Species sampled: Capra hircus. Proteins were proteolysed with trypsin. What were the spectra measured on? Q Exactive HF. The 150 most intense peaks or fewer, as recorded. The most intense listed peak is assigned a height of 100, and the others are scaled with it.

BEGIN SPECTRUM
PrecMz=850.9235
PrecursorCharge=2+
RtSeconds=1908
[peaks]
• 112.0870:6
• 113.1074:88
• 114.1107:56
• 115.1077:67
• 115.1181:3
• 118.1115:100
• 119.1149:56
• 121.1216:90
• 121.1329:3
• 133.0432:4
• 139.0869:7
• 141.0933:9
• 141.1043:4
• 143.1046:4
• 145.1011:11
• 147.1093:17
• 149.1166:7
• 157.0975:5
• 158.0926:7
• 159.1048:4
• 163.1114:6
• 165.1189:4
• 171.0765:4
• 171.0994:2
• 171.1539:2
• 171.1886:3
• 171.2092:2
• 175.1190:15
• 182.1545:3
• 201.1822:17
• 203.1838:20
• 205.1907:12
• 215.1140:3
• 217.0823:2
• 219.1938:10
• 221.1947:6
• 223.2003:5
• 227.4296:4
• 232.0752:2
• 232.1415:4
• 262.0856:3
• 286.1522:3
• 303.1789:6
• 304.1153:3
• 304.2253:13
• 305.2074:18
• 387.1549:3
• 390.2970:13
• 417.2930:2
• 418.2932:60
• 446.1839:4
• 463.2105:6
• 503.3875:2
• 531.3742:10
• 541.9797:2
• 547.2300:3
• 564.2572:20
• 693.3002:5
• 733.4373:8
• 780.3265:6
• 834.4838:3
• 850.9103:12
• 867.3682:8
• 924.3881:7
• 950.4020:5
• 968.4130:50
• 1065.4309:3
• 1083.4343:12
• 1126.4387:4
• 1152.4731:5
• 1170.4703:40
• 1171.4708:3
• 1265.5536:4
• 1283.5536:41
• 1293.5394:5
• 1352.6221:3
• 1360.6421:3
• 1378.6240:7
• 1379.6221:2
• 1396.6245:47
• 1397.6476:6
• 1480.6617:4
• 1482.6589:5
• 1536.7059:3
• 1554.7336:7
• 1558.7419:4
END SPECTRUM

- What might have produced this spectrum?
  [iTRAQ8plex]-LISDTSSETC[Carbamidomethyl]AGR
Match probability: 99%

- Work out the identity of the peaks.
  112.0870 R-NH3 immonium, 113.1074 tag reporter, 114.1107 tag reporter, 115.1077 tag reporter, 115.1181 tag reporter, 118.1115 tag reporter, 119.1149 tag reporter, 121.1216 tag reporter, 133.0432 C(cam) immonium, 158.0926 y(1)-NH3, 175.1190 y(1), 215.1140 y(2)-NH3, 217.0823 int(DT), 232.0752 int(C[Carbamidomethyl]A), 232.1415 y(2), 262.0856 int(TC[Carbamidomethyl]), 286.1522 y(3)-NH3, 303.1789 y(3), 304.1153 int(SDT), 390.2970 a(1), 418.2932 b(1), 446.1839 y(4)-NH3, 463.2105 y(4), 503.3875 a(2), 531.3742 b(2), 547.2300 y(5)-NH3, 564.2572 y(5), 693.3002 y(6), 733.4373 b(4), 780.3265 y(7), 834.4838 b(5), 867.3682 y(8), 950.4020 y(9)-H2O, 968.4130 y(9), 1065.4309 y(10)-H2O, 1083.4343 y(10), 1152.4731 y(11)-H2O, 1170.4703 y(11), 1171.4708 y(11) iso1, 1265.5536 y(12)-H2O, 1283.5536 y(12)

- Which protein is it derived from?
  Scavenger receptor cysteine-rich type 1 protein M130 (A0A8C2N9V2), residues 936 to 948; the same sequence is also encoded elsewhere (other genes: 7).

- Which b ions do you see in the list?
  b1, b2, b4 and b5.